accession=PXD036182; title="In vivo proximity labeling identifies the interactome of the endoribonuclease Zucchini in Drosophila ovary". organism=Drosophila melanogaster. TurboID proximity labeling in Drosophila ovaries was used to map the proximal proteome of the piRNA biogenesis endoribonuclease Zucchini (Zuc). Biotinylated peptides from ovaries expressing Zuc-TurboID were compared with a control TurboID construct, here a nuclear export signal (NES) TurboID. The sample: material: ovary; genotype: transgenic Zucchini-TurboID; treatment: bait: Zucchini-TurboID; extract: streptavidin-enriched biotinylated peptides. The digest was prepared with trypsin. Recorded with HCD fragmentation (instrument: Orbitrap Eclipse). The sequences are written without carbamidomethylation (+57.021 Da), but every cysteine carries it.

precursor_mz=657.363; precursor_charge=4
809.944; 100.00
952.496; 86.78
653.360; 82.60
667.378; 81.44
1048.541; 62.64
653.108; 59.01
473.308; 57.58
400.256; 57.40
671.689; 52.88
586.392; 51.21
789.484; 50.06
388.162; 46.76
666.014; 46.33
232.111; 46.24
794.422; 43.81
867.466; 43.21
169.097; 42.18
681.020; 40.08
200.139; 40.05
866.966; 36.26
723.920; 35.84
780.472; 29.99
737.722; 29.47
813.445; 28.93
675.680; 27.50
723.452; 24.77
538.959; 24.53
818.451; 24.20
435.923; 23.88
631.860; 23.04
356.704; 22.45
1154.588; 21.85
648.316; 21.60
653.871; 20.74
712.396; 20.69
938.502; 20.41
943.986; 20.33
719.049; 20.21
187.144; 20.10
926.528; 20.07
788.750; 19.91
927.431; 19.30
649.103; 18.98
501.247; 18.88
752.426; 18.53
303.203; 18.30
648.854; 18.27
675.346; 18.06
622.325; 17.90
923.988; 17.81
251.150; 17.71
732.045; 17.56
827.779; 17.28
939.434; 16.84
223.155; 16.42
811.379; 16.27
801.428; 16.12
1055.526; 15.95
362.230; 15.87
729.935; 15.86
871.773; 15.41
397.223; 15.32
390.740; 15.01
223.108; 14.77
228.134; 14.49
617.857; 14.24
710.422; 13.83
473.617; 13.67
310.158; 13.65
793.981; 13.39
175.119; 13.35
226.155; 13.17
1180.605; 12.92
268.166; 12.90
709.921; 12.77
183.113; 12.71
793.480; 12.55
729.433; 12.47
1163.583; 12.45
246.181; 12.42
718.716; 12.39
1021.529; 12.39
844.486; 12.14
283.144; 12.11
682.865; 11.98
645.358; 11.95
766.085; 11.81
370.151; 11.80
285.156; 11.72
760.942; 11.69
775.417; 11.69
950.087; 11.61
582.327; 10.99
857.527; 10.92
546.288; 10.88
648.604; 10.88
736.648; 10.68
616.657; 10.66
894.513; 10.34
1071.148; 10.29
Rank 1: AGQRTRFKAFVAIGDNNGHIGLGVK [0.99]
Molecular formula: C116H188N38O32
Calculated mass: 2625.4252 Da
Share of listed intensity explained: 46%
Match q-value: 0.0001
Source protein: Small ribosomal subunit protein uS5 (RpS2, P31009)
Protein positions: 101-125
Taxon: Drosophila melanogaster
Residues the ladder does not order: A1-F10, V24-K25
Matched peaks:
809.944,b15 2+
952.496,b18 2+
653.360,precursor-NH3 4+ 13C
667.378,b12 2+
653.108,precursor-NH3 4+
473.308,y5
586.392,y6
794.422,b23 3+
867.466,b16 2+ 13C
681.020,b19 3+
200.139,internal-KA
866.966,b16 2+
723.920,b13 2+
780.472,y8
737.722,b21 3+
723.452,y7
631.860,b11 2+
943.986,b18-NH3 2+
719.049,b20 3+ 13C
752.426,b14 2+
303.203,y3
923.988,b17 2+
251.150,internal-HI
223.155,internal-HI-CO
801.428,b15-NH3 2+
362.230,y7 2+
390.740,y8 2+
1180.605,y12
1163.583,y12-NH3
246.181,y2
718.716,b20 3+
682.865,y14 2+
775.417,b22 3+
582.327,b10 2+
894.513,y9
Probably mixed in: NLGSGDKPDYFQCKAVVHIVKQENAFYR (5+, m/z 657.53): y1 175.119, b2 228.134, b3 285.156, y7 927.431, y8 1055.526, y9 1154.588